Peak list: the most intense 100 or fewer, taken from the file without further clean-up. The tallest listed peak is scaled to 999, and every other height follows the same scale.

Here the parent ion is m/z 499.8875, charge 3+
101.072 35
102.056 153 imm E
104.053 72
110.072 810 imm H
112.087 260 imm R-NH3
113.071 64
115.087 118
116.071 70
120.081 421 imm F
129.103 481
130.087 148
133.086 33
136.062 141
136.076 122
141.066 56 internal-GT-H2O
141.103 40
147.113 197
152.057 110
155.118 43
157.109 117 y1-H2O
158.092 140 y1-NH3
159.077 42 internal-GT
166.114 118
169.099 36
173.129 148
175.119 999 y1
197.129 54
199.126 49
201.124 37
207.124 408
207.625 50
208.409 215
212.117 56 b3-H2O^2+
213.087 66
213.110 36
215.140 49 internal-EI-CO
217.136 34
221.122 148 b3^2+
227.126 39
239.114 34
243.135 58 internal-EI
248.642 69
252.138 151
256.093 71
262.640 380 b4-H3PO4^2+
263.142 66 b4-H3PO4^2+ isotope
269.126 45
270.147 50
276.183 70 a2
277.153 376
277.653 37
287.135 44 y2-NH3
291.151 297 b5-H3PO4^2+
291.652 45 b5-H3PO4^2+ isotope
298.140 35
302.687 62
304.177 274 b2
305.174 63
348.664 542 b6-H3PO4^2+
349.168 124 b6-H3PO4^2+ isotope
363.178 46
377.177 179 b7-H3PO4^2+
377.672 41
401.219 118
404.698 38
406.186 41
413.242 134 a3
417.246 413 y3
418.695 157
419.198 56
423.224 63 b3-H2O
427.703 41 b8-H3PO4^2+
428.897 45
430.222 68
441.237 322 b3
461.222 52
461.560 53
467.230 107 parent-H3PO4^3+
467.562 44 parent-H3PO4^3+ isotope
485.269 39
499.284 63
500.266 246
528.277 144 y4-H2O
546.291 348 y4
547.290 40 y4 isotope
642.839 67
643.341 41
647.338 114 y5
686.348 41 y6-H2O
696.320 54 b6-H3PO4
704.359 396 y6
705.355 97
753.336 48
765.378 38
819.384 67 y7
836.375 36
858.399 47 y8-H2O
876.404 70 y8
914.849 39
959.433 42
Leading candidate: RFHT(ph)GDGTEIER (high, 99%)
Modifications: phosphorylation on T4 | Formula: C59H93N20O24P | Share of listed intensity explained: 59% | Bonds covered: 9 of 11 | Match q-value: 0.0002 | Protein: Amino acid permease NAAP1 (pmg, Q1K4N1) | Species: Neurospora crassa | Measured neutral mass: 1496.641 Da

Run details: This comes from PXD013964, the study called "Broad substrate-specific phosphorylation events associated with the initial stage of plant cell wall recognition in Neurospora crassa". The specimen is from Neurospora crassa. Recorded for this sample: strain: FGSC 2489; genotype: wild type; medium: Vogel's salts, pre-grown on 2% sucrose; treatment: D-galacturonic acid + L-rhamnose; dose: 1 mM each; time: 2 minute; extract: IMAC phosphopeptide enrichment. Proteins were proteolysed with trypsin. Source instrument: Q Exactive.